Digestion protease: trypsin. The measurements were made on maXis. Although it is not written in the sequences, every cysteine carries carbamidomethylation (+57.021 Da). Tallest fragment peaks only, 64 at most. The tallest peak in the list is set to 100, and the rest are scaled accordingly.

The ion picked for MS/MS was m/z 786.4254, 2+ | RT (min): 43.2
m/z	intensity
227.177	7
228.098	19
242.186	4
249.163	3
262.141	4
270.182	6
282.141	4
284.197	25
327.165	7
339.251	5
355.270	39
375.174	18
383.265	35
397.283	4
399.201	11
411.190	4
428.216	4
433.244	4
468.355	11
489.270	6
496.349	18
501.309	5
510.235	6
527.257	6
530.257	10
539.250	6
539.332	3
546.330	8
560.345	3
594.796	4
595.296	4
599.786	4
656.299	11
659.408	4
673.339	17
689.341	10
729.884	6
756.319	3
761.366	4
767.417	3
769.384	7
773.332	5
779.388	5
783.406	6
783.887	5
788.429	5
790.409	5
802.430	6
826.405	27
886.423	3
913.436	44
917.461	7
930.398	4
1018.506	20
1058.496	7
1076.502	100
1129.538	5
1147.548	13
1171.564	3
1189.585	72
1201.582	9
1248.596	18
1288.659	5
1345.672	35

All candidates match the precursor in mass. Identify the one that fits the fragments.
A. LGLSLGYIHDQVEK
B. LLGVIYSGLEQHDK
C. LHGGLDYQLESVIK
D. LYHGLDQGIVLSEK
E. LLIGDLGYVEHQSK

Answer: B, LLGVIYSGLEQHDK. Looking at matched b and y ions, we get 3 for A, 19 for B, 1 for C, 1 for D and 5 for E.

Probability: 0.99
Peak annotations: y_2+ = 262.141; y_3+ = 399.201; y_4+ = 527.257; y_5+ = 656.299; y_6+ = 769.384; y_7+ = 826.405; y_8+ = 913.436; y_9+ = 1076.502; y_10+ = 1189.585; y_10++ = 595.296; y_11+ = 1288.659; y_12+ = 1345.672; y_12++ = 673.339; y_13++ = 729.884; b_2+ = 227.177; b_3+ = 284.197; b_4+ = 383.265; b_5+ = 496.349; b_6+ = 659.408; y_4-NH3+ = 510.235; y_9-H2O+ = 1058.496; y_10-H2O+ = 1171.564; a_4+ = 355.270; a_5+ = 468.355; int(LGV) = 270.182; int(GLEQ) = 428.216; int(GVIY) = 433.244